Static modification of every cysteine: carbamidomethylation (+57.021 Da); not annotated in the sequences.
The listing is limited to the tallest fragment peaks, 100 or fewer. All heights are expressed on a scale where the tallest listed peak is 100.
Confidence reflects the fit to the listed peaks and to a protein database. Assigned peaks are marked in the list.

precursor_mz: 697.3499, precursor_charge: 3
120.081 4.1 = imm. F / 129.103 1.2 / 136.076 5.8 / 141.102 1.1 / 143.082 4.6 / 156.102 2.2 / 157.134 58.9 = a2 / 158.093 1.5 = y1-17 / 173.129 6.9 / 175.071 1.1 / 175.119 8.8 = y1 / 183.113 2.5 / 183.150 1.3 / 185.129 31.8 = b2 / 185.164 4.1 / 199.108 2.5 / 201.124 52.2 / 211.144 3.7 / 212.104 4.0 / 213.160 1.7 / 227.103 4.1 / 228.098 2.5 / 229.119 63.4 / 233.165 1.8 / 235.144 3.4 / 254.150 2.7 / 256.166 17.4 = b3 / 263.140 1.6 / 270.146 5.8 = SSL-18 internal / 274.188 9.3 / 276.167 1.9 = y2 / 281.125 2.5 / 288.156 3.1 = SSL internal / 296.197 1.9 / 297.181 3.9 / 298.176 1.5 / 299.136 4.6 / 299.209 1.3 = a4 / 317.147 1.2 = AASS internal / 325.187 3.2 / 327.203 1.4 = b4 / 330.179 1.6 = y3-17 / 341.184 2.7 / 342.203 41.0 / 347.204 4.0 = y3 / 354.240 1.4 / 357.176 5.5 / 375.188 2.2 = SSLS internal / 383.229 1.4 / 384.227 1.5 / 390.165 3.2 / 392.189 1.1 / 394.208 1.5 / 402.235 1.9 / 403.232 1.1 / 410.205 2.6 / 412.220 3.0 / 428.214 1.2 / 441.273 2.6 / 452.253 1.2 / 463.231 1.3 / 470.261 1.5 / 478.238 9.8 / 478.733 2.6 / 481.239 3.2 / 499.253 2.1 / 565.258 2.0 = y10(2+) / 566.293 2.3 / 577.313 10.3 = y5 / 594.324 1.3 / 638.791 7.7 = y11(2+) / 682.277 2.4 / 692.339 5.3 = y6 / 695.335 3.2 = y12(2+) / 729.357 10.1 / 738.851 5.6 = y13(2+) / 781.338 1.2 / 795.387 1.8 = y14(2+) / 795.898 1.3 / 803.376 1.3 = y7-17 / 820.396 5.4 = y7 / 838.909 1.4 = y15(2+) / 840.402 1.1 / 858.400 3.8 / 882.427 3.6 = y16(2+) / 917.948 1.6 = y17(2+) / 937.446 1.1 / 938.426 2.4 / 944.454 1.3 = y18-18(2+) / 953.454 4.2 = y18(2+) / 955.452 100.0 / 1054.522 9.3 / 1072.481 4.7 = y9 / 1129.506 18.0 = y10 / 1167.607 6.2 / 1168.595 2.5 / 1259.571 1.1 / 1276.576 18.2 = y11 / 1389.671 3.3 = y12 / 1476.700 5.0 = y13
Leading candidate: AIAASSLSIFGDHQDVMATR (99%)
Mass error: +0.8 ppm; Backbone bonds with an ion: 16 of 19; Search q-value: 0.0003; Precursor neutral mass: 2089.028 Da

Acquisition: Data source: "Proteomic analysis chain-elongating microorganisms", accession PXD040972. Conditions of this sample: organism: Clostridium kluyveri-dominated enrichment culture; material: cell pellet; medium: mineral medium. Peptides were generated by digestion with trypsin. Measured on Q Exactive (HCD).